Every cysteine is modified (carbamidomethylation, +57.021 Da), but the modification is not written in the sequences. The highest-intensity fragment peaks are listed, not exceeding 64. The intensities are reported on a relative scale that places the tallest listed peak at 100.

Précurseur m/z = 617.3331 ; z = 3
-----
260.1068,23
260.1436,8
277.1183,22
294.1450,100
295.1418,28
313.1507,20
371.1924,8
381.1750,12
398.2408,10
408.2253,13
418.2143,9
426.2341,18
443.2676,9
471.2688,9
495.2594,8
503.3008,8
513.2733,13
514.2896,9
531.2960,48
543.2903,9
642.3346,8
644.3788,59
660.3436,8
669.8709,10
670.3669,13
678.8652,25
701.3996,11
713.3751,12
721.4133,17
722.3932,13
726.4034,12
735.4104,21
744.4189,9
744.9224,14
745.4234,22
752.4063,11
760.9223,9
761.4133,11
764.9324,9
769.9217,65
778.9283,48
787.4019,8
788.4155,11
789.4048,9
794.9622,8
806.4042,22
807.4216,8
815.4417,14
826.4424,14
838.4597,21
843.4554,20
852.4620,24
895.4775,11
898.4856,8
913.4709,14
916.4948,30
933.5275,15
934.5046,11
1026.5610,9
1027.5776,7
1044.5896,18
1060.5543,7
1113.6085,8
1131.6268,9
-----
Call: KMSALLGNTKPGASLSFQ
Est. probability: 99%
Could also be: none
Modified residues: none
Chemical formula: C81H136N22O25S
Backbone bonds with an ion: 13 of 17
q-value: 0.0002
Protein match: Uncharacterized protein (MXAN_2454, Q1D9J9)
Protein's organism: Myxococcus xanthus
Precursor neutral mass: 1848.977 Da
Specificity: one end was not made by the enzyme
Order not shown by the fragments: K1-M2, P11-S14
Assignments: 260.1436 = b2; 277.1183 = y2-NH3; 294.1450 = y2; 313.1507 = PGAS internal; 381.1750 = y3; 398.2408 = LLGN internal; 408.2253 = b8 2+; 418.2143 = b4; 426.2341 = PGASL internal; 503.3008 = a5; 514.2896 = b10-NH3 2+; 531.2960 = b5; 644.3788 = b6; 660.3436 = y13 2+; 669.8709 = b14-H2O 2+; 670.3669 = b14-NH3 2+; 678.8652 = b14 2+; 701.3996 = b7; 726.4034 = b15-H2O 2+; 735.4104 = b15 2+; 752.4063 = y15 2+; 769.9217 = b16-H2O 2+; 778.9283 = b16 2+; 787.4019 = y16-NH3 2+; 806.4042 = y8; 815.4417 = b8; 843.4554 = b17-H2O 2+; 852.4620 = b17 2+; 898.4856 = b9-H2O; 916.4948 = b9; 934.5046 = y9; 1026.5610 = b10-H2O; 1027.5776 = b10-NH3; 1044.5896 = b10

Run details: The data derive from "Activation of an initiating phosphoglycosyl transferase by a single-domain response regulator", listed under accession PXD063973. The analysed material came from Myxococcus xanthus DK 1622. The sample: strain: DK1622 background; material: cells. Digestion of the proteins employed trypsin. The mass spectrometer used was Orbitrap Exploris 480, with HCD as the fragmentation method.